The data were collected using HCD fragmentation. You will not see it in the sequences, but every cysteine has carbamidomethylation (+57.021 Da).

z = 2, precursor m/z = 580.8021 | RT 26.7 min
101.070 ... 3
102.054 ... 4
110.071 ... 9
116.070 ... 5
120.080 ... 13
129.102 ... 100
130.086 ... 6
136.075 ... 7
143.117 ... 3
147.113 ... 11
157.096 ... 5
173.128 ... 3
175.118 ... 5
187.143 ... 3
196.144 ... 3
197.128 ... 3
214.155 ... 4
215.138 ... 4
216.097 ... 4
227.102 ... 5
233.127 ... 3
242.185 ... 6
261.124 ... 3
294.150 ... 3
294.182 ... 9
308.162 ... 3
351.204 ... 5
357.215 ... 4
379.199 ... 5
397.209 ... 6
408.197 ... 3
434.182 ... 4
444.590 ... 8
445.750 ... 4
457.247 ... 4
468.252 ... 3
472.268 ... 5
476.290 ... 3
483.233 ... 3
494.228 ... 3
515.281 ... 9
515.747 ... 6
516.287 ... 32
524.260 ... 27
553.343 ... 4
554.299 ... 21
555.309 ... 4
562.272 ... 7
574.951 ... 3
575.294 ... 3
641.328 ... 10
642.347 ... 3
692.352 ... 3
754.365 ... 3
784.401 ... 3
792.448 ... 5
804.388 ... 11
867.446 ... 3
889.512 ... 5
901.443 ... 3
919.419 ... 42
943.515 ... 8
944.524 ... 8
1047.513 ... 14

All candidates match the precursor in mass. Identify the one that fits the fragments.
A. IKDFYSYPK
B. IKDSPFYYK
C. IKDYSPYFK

The answer is C. b and y ions with a match: 8 for A, 7 for B and 11 for C.

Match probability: 99%
Peaks accounted for: {"147.113": "y1+", "294.182": "y2+", "457.247": "y3+", "554.299": "y4+", "641.328": "y5+", "804.388": "y6+", "919.419": "y7+", "1047.513": "y8+", "524.260": "y8++", "242.185": "b2+", "357.215": "b3+", "129.102": "y1-H2O+", "130.086": "y1-NH3+", "515.747": "y8-NH3++", "120.080": "Imm-F", "136.075": "Imm-Y"}